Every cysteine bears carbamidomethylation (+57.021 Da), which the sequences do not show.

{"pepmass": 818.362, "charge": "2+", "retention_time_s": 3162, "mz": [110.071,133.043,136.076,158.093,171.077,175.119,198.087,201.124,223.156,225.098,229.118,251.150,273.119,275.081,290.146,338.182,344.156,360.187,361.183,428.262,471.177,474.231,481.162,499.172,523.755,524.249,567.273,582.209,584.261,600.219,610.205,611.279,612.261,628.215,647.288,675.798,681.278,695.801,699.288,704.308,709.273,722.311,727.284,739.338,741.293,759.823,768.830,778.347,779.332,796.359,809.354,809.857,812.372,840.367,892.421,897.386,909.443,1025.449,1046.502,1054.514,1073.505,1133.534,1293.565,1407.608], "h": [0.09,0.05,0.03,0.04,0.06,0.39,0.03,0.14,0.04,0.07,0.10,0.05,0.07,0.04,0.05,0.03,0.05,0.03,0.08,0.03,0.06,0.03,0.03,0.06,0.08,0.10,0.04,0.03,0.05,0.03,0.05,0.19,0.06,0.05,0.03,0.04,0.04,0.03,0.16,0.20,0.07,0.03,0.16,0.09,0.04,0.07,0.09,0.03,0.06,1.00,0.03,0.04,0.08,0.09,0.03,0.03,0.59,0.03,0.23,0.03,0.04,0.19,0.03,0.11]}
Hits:
1) VEGGCSHLGQSYADR | 0.99
Intensity explained: 88%
Backbone bonds with an ion: 14 of 14
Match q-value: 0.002
Source protein: Collagen alpha-1(III) chain (COL3A1, P02461)
Position in protein: 28-42
Taxon: Homo sapiens
Peptide ends: one end was not made by the enzyme
Peak labels:
| m/z | ion |
|---|---|
| 796.359 | y7+ |
| 909.443 | y8+ |
| 175.119 | y1+ |
| 1046.502 | y9+ |
| 704.308 | y13++ |
| 611.279 | y5+ |
| 1133.534 | y10+ |
| 699.288 | a7+ |
| 727.284 | b7+ |
| 201.124 | a2+ |
| 1407.608 | y13+ |
| 524.249 | y4+ |
| 229.118 | b2+ |
| 110.071 | H immonium |
| 840.367 | b8+ |
| 739.338 | y6+ |
| 768.830 | y14++ |
| 812.372 | a8+ |
| 361.183 | y3+ |
| 523.755 | y9++ |
| 273.119 | y2-NH3+ |
| 709.273 | b7-H2O+ |
| 759.823 | y14-H2O++ |
| 225.098 | int(SH) |
| 779.332 | y7-NH3+ |
| 290.146 | y2+ |
| 133.043 | C(cam) immonium |
| 251.150 | int(HL) |
| 344.156 | y3-NH3+ |
| 809.857 | precursor-NH3++ |
| 223.156 | int(HL-CO) |
| 675.798 | y12++ |
| 275.081 | int(GGC) |
| 567.273 | y10++ |
| 158.093 | y1-NH3+ |
| 1293.565 | y11+ |
| 722.311 | y6-NH3+ |
| 778.347 | y7-H2O+ |
| 892.421 | y8-NH3+ |
| 809.354 | precursor-H2O++ |
| 695.801 | y13-NH3++ |
| 136.076 | Y immonium |
| 647.288 | y11++ |
| 338.182 | int(SHL) |
| 897.386 | b9+ |
| 1025.449 | b10+ |

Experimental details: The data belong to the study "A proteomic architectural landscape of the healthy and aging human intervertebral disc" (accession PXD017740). Sampled organism(s): Homo sapiens. Experimental condition: material: intervertebral disc; extract: 4M guanidine hydrochloride extract, tryptic peptides; fraction: high pH reversed-phase fraction 2. Digested with trypsin. Setup: Orbitrap Fusion Lumos, HCD.